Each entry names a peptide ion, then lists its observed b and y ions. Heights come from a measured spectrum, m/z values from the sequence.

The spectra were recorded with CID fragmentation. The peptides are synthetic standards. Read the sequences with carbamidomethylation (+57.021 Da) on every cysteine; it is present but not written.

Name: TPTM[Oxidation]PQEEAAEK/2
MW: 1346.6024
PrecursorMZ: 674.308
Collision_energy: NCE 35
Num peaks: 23
199.108 2 b_2
276.155 2 y_2
300.155 2 b_3
347.193 3 y_3
418.230 6 y_4
447.191 17 b_4
451.217 9 y_8^2
524.734 2 y_9^2
544.244 1 b_5
547.272 5 y_5
575.258 11 y_10^2
623.785 25 y_11^2
676.315 1 y_6
801.345 2 b_7
804.373 2 y_7
901.426 100 y_8
930.387 3 b_8
1001.424 2 b_9
1048.462 9 y_9
1072.462 2 b_10
1149.509 8 y_10
1201.504 4 b_11
1246.562 1 y_11

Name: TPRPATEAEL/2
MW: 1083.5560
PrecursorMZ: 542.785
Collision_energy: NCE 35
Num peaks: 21
199.108 1 b_2
261.145 2 y_2
262.153 1 b_5^2
332.182 2 y_3
355.209 4 b_3
377.198 3 b_7^2
412.717 17 b_8^2
452.262 1 b_4
461.224 1 y_4
477.238 100 b_9^2
492.261 1 y_9^2
523.299 3 b_5
562.272 1 y_5
624.346 5 b_6
633.309 1 y_6
730.362 3 y_7
753.389 11 b_7
824.426 21 b_8
886.463 1 y_8
953.469 11 b_9
983.516 1 y_9

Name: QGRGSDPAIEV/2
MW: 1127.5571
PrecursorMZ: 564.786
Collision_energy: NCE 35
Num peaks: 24
186.087 1 b_2
247.129 11 y_2
301.138 1 b_6^2
342.188 1 b_3
349.664 1 b_7^2
360.213 3 y_3
385.183 5 b_8^2
399.210 3 b_4
431.250 1 y_4
441.725 23 b_9^2
472.246 1 y_9^2
486.242 1 b_5
506.246 100 b_10^2
528.303 19 y_5
601.269 21 b_6
643.330 1 y_6
698.322 1 b_7
730.362 1 y_7
769.359 12 b_8
787.383 1 y_8
882.443 53 b_9
943.484 1 y_9
1000.506 1 y_10
1011.485 1 b_10

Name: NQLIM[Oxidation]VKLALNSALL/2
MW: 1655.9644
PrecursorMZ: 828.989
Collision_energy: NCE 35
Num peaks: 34
243.109 1 b_2
245.186 1 y_2
316.223 1 y_3
356.193 7 b_3
403.255 2 y_4
422.241 1 b_7^2
469.277 7 b_4
514.302 1 b_9^2
517.298 4 y_5
521.337 1 y_10^2
616.312 5 b_5
630.382 8 y_6
651.397 4 y_12^2
671.382 10 b_12^2
701.419 4 y_7
706.900 58 b_13^2
707.939 2 y_13^2
715.381 20 b_6
763.442 100 b_14^2
771.968 8 y_14^2
814.503 4 y_8
843.476 2 b_7
942.598 9 y_9
956.560 9 b_8
1027.597 20 b_9
1041.667 4 y_10
1140.681 20 b_10
1188.702 9 y_11
1254.724 10 b_11
1301.786 5 y_12
1341.756 3 b_12
1412.793 5 b_13
1414.870 4 y_13
1525.877 1 b_14